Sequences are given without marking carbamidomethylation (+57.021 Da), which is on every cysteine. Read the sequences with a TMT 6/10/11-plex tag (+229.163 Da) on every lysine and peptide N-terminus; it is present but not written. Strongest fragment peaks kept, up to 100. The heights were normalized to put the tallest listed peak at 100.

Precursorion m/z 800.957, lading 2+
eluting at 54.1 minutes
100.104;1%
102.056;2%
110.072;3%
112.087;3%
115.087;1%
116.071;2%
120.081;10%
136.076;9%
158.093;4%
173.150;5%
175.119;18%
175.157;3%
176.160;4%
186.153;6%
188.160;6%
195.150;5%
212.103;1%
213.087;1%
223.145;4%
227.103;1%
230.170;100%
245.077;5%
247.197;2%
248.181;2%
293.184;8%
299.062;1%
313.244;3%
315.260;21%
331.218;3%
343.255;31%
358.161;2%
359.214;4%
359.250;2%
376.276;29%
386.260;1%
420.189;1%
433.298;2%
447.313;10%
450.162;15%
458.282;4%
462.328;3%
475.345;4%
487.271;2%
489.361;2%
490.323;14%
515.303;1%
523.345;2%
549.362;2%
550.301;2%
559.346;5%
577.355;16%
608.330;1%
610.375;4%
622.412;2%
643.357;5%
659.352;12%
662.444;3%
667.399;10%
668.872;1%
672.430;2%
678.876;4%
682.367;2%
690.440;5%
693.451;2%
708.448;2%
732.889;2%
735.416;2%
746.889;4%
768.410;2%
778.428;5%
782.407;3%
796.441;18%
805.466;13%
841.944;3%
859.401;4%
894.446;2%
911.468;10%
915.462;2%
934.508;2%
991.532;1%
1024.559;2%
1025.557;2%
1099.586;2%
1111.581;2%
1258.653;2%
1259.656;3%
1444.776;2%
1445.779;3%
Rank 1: IFSLN[Deamidated]EGYAK (99%)
PTMs: deamidation on N5
Bond coverage: 9 of 9
Source protein: Fructose-1,6-bisphosphatase isozyme 2 (Fbp2, P70695)
Position in protein: 209-218
Precursor neutral mass: 1599.899 Da
Fragment matches:
102.06 imm E
120.08 imm F
136.08 imm Y
230.17 whole tag
245.08 internal-N[Deamidated]E
315.26 a1
343.26 b1
358.16 internal-LN[Deamidated]E
359.25 y1-NH3
376.28 y1
447.31 y2
462.33 a2
490.32 b2
549.36 a3
559.35 b3-H2O
577.36 b3
610.38 y3
662.44 a4
667.40 y4
672.43 b4-H2O
690.44 b4
778.43 y5-H2O
796.44 y5
805.47 b5
894.45 y6-NH3
911.47 y6
934.51 b6
991.53 b7
1024.56 y7
1025.56 y7 isotope
1111.58 y8
1258.65 y9
1259.66 y9 isotope

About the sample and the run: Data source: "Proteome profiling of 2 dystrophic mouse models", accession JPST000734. Source species: Mus musculus. Sample conditions: strain: C57BL/6 background; material: tibialis anterior muscle; health: mixed: healthy and Duchenne muscular dystrophy models; time: 16 weeks of age; multiplexed genotypes: wild type, mdx, mdx52 (3 mice each); fraction: IEF fraction 28. The proteins had been digested by trypsin. Instrument = Q Exactive; fragmentation = HCD.